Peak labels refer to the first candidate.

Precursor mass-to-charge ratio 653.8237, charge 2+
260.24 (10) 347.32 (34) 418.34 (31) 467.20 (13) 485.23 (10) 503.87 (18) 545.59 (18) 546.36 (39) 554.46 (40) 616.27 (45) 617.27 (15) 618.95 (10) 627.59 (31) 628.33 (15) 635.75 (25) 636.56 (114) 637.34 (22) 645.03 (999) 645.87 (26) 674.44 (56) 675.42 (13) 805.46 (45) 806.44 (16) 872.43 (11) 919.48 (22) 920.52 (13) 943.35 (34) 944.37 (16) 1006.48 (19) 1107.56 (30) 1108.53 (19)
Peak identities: y2 = 260.24, y3 = 347.32, y4 = 418.34, y5 = 546.36, y6 = 674.44, y7 = 805.46, y8 = 919.48, y10 = 1107.56, y10^2+ = 554.46, b5-NH3 = 485.23, b6-NH3 = 616.27, b8-NH3 = 872.43, b9-NH3 = 943.35, precursor-H2O^2+ = 645.03, b6-NH3 13C = 617.27, y6 13C = 675.42, y7 13C = 806.44, y8 13C = 920.52, b9-NH3 13C = 944.37, y10 13C = 1108.53
Call: QATSNMQQASLK, 0.99
Elemental formula: C52H91N17O20S | Calculated mass: 1305.6347 Da | Precursor mass error: -1.4 ppm | Bonds covered: 8 of 11 | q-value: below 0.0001 | Stretches of unproven order: Q1-A2, T3-S4, L11-K12

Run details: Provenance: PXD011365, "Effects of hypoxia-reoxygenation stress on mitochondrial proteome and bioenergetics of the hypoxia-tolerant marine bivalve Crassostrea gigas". organism=Magallana gigas. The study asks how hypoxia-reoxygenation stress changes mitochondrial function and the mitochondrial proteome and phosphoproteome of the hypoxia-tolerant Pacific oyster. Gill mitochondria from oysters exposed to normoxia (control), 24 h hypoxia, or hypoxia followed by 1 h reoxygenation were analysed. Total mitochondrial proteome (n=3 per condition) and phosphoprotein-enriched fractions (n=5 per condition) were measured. The sample: material: gill mitochondria; extract: phosphoprotein-enriched mitochondrial proteins. Protease: trypsin. Fragments were measured at unit resolution, so match them within 0.5 m/z.